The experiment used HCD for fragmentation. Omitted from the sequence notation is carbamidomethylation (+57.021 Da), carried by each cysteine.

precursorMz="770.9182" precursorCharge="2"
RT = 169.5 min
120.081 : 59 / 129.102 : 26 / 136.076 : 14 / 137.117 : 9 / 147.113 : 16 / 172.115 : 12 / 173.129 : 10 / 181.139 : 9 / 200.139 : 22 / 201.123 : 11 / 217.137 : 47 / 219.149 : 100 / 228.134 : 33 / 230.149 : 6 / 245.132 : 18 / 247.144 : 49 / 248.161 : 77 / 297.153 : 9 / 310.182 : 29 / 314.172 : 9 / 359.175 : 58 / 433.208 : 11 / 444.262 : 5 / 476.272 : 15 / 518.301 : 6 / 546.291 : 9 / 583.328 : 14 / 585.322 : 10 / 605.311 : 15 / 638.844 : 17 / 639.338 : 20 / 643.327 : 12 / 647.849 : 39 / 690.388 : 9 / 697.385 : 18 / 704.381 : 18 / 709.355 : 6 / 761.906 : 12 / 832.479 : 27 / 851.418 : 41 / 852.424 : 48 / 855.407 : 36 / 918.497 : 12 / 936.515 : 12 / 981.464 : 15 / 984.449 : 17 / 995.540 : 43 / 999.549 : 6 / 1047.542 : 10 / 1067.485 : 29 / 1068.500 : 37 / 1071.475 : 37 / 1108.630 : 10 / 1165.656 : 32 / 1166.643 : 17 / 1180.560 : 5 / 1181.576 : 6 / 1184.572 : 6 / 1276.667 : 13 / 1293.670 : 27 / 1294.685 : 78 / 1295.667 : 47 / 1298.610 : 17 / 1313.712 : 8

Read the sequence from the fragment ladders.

The neutral mass is 1539.822 Da for the 2+ precursor at m/z 770.9182.

y ladder as read from the C-terminus, with water plus a proton (19.018) as the base:
y1 147.113: +128.095 = K
y2 248.161: +101.048 = T
y4 476.272: +228.111 = maybe D + L/I, or E + V, or M + P; order not shown
y5 605.311: +129.039 = E
y6 704.381: +99.070 = V
y7 832.479: +128.098 = K
y8 995.540: +163.061 = Y
y9 1108.630: +113.090 = L/I
y10 1165.656: +57.026 = G
y11 1294.685: +129.029 = E
Gap between the last y ion and the whole peptide (MH+): 246.14 = maybe F + V; order not shown

b ions read from the N-terminal end; the starting point is a proton (1.007):
b2 247.144: +246.137 = maybe F + V; order not shown
b 433.208: +186.064 = maybe W, or A + D, or E + G; order not shown
b 546.291: +113.083 = L/I
b 709.355: +163.064 = Y
b 936.515: +227.160 = maybe K + V; order not shown
b 1293.670: +357.155 = residues not identified by this step
Beyond the last b ion, up to the whole peptide (MH+, less water): 229.15 = maybe K + T; order not shown

These singly charged ions give only part of the sequence: {246.137}EGLYKVE{228.111}TK. L is written for L/I.

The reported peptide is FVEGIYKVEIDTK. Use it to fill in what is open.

Gap 246.137 -> FV (246.137)
Gap 228.111 -> ID (228.111)
Total: 1539.818 Da calculated, 1539.822 Da from the precursor.

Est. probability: 99%
Peak assignments: imm(F) 120.081, y1-H2O 129.102, imm(Y) 136.076, y1 147.113, a2 219.149, y2-H2O 230.149, b2 247.144, y2 248.161, b4 433.208, y4 476.272, a5 518.301, b5 546.291, y10^2+ 583.328, y5 605.311, y11-H2O^2+ 638.844, y11-NH3^2+ 639.338, y11^2+ 647.849, y12^2+ 697.385, y6 704.381, b6 709.355, p-H2O^2+ 761.906, y7 832.479, b8-H2O 918.497, b8 936.515, y8 995.540, b9-H2O 1047.542, y9 1108.630, y10 1165.656, b11 1293.670, y11 1294.685